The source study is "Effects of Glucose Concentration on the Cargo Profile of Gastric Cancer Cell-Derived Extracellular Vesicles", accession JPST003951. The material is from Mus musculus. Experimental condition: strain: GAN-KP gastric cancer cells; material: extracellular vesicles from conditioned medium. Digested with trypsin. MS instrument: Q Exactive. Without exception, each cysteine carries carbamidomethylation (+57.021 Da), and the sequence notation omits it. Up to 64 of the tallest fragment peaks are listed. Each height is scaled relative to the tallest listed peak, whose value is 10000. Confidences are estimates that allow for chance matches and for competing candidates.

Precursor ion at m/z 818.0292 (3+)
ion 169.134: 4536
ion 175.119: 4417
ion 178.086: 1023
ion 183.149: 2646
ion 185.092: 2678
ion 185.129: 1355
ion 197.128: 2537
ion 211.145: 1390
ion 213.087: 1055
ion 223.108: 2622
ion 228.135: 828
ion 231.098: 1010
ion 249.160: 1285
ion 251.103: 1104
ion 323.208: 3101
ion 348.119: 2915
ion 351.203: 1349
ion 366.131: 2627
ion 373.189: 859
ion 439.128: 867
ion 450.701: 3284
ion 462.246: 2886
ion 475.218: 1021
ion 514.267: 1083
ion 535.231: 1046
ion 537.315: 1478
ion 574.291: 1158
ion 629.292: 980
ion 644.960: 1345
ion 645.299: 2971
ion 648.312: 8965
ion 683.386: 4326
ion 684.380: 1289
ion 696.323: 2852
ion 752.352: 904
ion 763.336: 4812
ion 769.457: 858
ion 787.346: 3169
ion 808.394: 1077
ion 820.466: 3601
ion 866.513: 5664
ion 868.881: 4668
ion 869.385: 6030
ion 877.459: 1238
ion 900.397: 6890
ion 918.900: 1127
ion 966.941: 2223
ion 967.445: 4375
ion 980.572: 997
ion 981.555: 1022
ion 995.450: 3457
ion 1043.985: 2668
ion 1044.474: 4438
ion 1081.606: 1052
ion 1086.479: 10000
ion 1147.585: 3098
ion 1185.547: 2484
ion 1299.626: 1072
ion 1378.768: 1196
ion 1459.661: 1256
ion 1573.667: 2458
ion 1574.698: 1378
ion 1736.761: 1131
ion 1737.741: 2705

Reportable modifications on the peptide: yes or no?
No, none.

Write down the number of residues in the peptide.
20 residues in total.

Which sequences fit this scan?
YSDPGPVYDCLVWHDGETWR (confidence 0.99)

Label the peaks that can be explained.
169.134 -> int(PV-CO); 175.119 -> y1; 185.092 -> int(DP-CO); 197.128 -> int(PV); 213.087 -> int(DP); 223.108 -> a2; 231.098 -> int(ET); 251.103 -> b2; 348.119 -> b3-H2O; 351.203 -> int(PGPV); 366.131 -> b3; 373.189 -> int(CLV); 439.128 -> int(YDC); 450.701 -> y7++; 462.246 -> y3; 475.218 -> int(PVYD); 514.267 -> int(PGPVY); 535.231 -> y8-NH3++; 629.292 -> int(PGPVYD); 648.312 -> y5; 696.323 -> y17+++; 763.336 -> y6; 787.346 -> y12++; 868.881 -> y13++; 869.385 -> y13++ 13C; 900.397 -> y7; 966.941 -> y15++; 967.445 -> y15++ 13C; 995.450 -> y16++; 1043.985 -> y17++; 1086.479 -> y8; 1185.547 -> y9; 1736.761 -> y13